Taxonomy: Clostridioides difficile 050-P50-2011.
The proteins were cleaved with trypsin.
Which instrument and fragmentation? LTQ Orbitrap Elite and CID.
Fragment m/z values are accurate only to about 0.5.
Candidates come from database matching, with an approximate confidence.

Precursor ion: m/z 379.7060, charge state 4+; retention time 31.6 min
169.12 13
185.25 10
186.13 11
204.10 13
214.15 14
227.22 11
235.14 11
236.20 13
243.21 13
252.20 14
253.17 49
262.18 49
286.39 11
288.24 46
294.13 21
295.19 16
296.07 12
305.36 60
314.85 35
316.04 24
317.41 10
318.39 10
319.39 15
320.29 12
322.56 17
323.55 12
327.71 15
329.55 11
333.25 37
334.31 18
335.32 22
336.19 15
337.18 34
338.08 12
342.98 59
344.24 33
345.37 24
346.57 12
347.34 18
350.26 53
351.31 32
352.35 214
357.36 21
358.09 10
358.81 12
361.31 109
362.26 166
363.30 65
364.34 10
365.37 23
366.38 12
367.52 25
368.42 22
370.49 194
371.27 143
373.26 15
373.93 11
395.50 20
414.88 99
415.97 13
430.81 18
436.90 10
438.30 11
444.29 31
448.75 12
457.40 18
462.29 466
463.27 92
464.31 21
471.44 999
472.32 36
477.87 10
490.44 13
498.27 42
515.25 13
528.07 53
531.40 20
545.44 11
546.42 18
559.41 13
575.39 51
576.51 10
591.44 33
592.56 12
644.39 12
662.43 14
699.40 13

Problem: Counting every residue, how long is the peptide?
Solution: Peptide length = 13 residues.

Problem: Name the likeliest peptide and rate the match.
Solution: NKLDKDNIIEEGK (99%)

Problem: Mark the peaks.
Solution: y3 333.25, y4 462.29, y5 575.39, b7^2 414.88, b9^2 528.07, b9^3 352.35, y4-H2O 444.29, b8^2 or b4 471.44, y4 13C 463.27, y5 13C 576.51